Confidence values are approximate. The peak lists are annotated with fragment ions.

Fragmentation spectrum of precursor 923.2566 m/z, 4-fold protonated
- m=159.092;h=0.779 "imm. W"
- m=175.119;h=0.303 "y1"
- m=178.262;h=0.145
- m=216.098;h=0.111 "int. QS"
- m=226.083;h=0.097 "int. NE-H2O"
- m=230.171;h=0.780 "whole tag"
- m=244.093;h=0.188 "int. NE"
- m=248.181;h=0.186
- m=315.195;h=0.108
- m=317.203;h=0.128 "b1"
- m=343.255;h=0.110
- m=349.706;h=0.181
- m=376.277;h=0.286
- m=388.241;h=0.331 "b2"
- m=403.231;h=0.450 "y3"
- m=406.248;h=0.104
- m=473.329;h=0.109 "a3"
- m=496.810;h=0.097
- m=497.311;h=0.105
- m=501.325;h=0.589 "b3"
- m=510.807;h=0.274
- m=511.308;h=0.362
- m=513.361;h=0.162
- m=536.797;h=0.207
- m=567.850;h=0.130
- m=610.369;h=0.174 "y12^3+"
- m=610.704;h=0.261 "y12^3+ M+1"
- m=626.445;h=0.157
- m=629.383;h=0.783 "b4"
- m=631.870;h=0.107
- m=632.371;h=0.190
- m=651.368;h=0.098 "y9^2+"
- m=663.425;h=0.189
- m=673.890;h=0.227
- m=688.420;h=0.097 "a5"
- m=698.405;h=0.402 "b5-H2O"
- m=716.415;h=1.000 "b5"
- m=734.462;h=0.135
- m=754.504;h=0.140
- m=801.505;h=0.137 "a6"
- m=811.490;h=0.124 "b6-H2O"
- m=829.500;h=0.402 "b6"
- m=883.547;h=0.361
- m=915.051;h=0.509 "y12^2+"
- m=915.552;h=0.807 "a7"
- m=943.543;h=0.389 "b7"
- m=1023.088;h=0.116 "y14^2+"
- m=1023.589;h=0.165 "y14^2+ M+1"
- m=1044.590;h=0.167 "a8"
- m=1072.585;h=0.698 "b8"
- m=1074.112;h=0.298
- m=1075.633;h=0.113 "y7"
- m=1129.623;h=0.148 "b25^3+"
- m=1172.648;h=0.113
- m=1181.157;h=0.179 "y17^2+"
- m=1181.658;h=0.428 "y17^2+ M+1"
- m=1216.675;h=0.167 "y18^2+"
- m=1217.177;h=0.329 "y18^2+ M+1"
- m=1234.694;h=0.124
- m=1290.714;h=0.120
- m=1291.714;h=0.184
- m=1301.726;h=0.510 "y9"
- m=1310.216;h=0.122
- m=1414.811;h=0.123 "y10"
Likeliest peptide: [+229.1629]-SALQSINEWASQTTDGK[+229.1629]LPEVTK[+229.1629]DVER
Certainty: 0.99
Modifications: a TMT 6/10/11-plex tag on the N-terminus, a TMT 6/10/11-plex tag on K17 and a TMT 6/10/11-plex tag on K23
Molecular formula: C152[13C]12H268N39[15N]3O53
Calculated monoisotopic mass: 3688.9881 Da
Share of listed intensity explained: 71%
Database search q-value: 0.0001

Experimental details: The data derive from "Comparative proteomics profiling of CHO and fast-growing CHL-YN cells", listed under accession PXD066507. This one is from Cricetulus griseus. Digestion of the proteins employed trypsin. Note that the data were acquired on Orbitrap Fusion Lumos with HCD fragmentation.